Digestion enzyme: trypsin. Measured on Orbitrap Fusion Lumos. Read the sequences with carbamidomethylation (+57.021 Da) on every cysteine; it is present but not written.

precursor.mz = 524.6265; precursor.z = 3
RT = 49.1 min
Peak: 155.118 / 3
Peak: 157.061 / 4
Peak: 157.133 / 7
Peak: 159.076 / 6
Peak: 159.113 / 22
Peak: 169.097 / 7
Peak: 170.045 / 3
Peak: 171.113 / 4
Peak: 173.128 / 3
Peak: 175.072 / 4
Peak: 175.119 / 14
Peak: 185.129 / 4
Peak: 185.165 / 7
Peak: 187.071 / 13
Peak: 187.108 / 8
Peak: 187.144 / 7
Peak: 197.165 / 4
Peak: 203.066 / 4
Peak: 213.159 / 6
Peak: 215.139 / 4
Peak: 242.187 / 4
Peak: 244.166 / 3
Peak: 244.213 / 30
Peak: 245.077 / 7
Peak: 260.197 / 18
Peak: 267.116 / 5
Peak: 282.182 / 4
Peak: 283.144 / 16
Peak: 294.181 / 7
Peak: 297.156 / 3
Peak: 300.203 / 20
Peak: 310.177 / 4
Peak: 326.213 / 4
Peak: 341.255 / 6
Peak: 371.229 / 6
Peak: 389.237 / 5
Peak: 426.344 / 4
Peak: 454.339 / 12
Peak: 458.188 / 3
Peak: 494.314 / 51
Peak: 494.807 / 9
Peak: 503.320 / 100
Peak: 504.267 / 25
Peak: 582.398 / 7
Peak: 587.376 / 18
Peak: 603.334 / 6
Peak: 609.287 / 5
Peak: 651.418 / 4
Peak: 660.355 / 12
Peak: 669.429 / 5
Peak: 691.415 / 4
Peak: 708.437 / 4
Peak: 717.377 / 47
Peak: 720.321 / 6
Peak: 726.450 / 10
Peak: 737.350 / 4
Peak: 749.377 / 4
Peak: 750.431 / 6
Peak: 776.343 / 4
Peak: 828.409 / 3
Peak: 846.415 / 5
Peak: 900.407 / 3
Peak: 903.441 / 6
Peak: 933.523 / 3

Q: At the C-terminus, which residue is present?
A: Lysine (K).

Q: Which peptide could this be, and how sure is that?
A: {"KLVIAGSGEGGVDELK": "99%"}

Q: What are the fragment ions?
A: [(242.19, "b(2)"), (260.20, "y(2)"), (326.21, "b(7)-H2O²⁺"), (341.26, "b(3)"), (371.23, "y(3)-H2O"), (389.24, "y(3)"), (426.34, "a(4)"), (454.34, "b(4)"), (504.27, "y(4)"), (582.40, "b(6)"), (603.33, "y(5)"), (651.42, "b(7)-H2O"), (660.36, "y(6)"), (669.43, "b(7)"), (708.44, "b(8)-H2O"), (717.38, "y(7)"), (726.45, "b(8)"), (828.41, "y(8)-H2O"), (846.42, "y(8)"), (903.44, "y(9)")]